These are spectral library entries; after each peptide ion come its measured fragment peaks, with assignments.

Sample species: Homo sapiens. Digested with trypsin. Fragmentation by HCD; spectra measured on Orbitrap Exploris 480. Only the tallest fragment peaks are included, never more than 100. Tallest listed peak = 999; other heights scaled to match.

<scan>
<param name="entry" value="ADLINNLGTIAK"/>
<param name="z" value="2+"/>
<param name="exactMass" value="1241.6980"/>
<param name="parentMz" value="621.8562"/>
<x>126.597 129.102 130.086 141.066 144.732 147.113 149.741 159.076 179.956 184.572 185.165 186.087 187.071 196.562 199.180 200.139 201.123 215.140 218.150 227.175 227.293 227.301 228.135 229.093 229.118 254.150 272.161 277.022 282.145 283.314 300.155 331.234 341.218 342.177 343.197 367.234 368.217 385.244 404.525 413.239 415.740 432.282 455.261 458.769 471.293 472.282 482.236 482.260 483.221 489.303 511.215 520.310 528.823 549.790 578.294 595.319 596.303 602.387 613.331 616.271 624.299 641.326 671.419 674.355 705.676 708.402 709.389 716.430 749.620 754.409 758.453 765.222 771.899 793.924 812.461 813.443 830.421 830.435 830.472 841.441 871.535 926.531 931.974 943.556 954.526 1056.646 1156.920 1171.670</x>
<relInt>10 35 18 43 11 75 11 42 10 11 11 20 135 11 141 28 51 10 134 36 295 91 10 20 31 50 61 10 24 11 572 62 27 30 14 97 11 61 11 52 15 37 21 10 11 34 29 13 14 222 20 23 25 12 22 24 20 113 12 14 25 19 24 12 11 12 18 166 11 22 37 11 11 12 13 64 21 18 999 31 19 35 11 369 41 51 11 17</relInt>
<annotation>"" "y1-H2O" "y1-NH3" "" "" "y1" "" "a2" "" "" "" "" "b2" "" "int LI-CO" "y2-H2O" "y2-NH3" "int TI" "y2" "int LI" "" "" "int IN" "int NN" "int DL" "" "a3" "" "b3-H2O" "" "b3" "y3" "int LIN" "int INN" "int GTIA" "" "" "a4" "" "b4" "y8^2" "y4" "int LINN" "" "y5-H2O" "y9^2" "" "" "" "y5" "" "y10-NH3^2" "y10^2" "" "" "" "" "y6" "a6" "" "b6-NH3" "b6" "" "" "" "" "" "y7" "" "b7" "" "" "" "" "y8-H2O" "y8-NH3" "" "" "y8" "" "" "y9-NH3" "" "y9" "" "y10" "" "y11"</annotation>
</scan>
Match probability: 99%